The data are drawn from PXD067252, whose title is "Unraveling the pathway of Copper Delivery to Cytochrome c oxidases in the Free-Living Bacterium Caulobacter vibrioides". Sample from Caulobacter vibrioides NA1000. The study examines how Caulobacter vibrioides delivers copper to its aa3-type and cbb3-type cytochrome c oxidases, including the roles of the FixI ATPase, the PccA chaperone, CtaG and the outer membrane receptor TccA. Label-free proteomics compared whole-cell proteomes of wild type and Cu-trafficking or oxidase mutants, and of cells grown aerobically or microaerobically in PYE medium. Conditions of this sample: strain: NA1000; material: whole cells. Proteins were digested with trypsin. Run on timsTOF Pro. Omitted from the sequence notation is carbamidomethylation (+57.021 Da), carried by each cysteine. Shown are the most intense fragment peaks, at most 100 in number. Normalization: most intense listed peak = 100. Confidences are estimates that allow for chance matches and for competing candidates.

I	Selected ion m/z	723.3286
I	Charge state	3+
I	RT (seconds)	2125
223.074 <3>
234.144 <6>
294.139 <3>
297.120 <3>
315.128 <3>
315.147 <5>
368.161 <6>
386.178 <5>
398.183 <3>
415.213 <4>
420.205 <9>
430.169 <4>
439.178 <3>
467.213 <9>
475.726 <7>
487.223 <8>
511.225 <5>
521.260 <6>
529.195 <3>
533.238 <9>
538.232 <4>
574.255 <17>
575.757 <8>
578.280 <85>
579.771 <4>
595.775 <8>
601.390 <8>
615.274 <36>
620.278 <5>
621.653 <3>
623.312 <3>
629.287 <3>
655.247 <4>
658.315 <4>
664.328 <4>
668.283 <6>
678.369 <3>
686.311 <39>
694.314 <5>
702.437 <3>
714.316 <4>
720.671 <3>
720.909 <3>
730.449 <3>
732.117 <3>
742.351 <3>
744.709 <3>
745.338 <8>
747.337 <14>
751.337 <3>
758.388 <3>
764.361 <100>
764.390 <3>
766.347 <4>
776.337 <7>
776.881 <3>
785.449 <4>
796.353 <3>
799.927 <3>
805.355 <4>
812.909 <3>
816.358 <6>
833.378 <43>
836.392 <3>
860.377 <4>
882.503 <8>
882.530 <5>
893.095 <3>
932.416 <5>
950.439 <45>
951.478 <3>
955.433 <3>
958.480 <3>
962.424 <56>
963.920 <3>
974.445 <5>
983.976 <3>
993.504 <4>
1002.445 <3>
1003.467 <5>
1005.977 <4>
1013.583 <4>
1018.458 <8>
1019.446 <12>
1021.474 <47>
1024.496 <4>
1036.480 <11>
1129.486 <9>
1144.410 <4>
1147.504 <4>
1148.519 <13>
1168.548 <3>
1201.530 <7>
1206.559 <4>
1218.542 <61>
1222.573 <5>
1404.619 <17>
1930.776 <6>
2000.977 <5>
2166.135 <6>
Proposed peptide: KGDDAQAFEGQAWWGTDASK 99%
Mods: none
Calculated mass: 2166.9607 Da
Share of listed intensity explained: 66%
Cleavages seen: 12 of 19
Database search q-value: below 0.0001
Source protein: Copper resistance protein B (CCNA_01016, A0A0H3C699)
Location: 124-143
Taxon: Caulobacter vibrioides
Interpreted peaks: 234.144 y2; 315.128 internal-DAQ; 420.205 y4; 467.213 y8-NH3 2+; 475.726 y8 2+; 521.260 y5; 574.255 b11 2+; 578.280 y6; 615.274 b6; 658.315 a7; 686.311 b7; 747.337 y7-NH3; 764.361 y7; 816.358 b8-NH3; 833.378 b8; 950.439 y8; 962.424 b9; 1003.467 y9-H2O; 1019.446 b10; 1021.474 y9; 1129.486 b11-H2O; 1147.504 b11; 1206.559 y11; 1218.542 b12; 1404.619 b13